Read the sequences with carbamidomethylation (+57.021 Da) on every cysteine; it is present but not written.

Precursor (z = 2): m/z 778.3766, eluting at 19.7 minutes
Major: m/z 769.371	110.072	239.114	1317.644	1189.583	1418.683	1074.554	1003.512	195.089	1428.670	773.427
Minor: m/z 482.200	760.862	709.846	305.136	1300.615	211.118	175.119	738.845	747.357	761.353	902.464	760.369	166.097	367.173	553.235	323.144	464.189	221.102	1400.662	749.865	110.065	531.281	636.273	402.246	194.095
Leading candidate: HTQDATEK(gg)ENLR [almost certain]
Modifications: a diglycine remnant of ubiquitin on K8
Chemical formula: C62H102N22O25
Error: +0.0 ppm
Share of listed intensity explained: 85%
Bond coverage: 10 of 11
Protein's organism: Mus musculus
Order taken from the database: N10-L11
Annotated peaks: {"769.371": "precursor-H2O++", "110.072": "imm(H)", "239.114": "b2", "1317.644": "y10", "1189.583": "y9", "1418.683": "y11", "1074.554": "y8", "1003.512": "y7", "773.427": "y5", "482.200": "b4", "709.846": "y11++", "1300.615": "y10-NH3", "211.118": "a2", "175.119": "y1", "902.464": "y6", "367.173": "b3", "553.235": "b5", "464.189": "b4-H2O", "221.102": "b2-H2O", "1400.662": "y11-H2O", "531.281": "y4", "636.273": "b6-H2O", "402.246": "y3"}

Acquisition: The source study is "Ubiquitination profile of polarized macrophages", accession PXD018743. Origin (species): Mus musculus. Conditions of this sample: material: macrophages; treatment: vehicle (PBS); extract: K-ε-GG ubiquitin remnant peptide enrichment. Digestion enzyme: trypsin. The mass spectrometer used was Q Exactive, with HCD as the fragmentation method.